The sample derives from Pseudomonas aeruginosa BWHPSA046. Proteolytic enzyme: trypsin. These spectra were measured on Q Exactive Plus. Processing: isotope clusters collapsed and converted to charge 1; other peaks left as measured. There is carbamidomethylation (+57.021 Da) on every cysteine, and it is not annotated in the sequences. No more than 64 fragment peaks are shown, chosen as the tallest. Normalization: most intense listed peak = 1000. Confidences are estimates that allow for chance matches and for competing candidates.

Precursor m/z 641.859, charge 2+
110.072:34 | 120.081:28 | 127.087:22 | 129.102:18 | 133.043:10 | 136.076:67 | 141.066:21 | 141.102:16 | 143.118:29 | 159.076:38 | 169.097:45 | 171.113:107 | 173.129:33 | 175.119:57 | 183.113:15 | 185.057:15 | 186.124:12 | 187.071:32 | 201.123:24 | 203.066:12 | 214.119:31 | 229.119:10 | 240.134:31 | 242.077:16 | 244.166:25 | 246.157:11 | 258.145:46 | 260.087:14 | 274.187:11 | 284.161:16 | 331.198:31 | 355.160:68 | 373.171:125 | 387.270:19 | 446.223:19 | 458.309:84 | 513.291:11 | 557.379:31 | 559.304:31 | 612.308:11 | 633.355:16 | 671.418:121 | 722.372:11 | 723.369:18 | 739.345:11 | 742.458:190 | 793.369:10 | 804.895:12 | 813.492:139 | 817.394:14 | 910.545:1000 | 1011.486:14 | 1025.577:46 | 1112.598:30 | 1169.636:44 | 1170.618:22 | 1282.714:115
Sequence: LGSDPAANVALVR
How sure: 99%
Modifications: none
Chemical formula: C55H95N17O18
Cleavages seen: 12 of 12
Observed mass: 1281.703 Da
Fragment ions:
141.102 → int PA-28
143.118 → a2
169.097 → int PA
171.113 → b2
175.119 → y1
185.057 → int SD-18
186.124 → int NV-28
203.066 → int SD
214.119 → int NV
240.134 → b3-18
242.077 → int GSD-18
258.145 → b3
260.087 → int GSD
274.187 → y2
355.160 → b4-18
373.171 → b4
387.270 → y3
458.309 → y4
513.291 → y10^2+
557.379 → y5
671.418 → y6
742.458 → y7
813.492 → y8
910.545 → y9
1025.577 → y10
1112.598 → y11
1169.636 → y12
1282.714 → p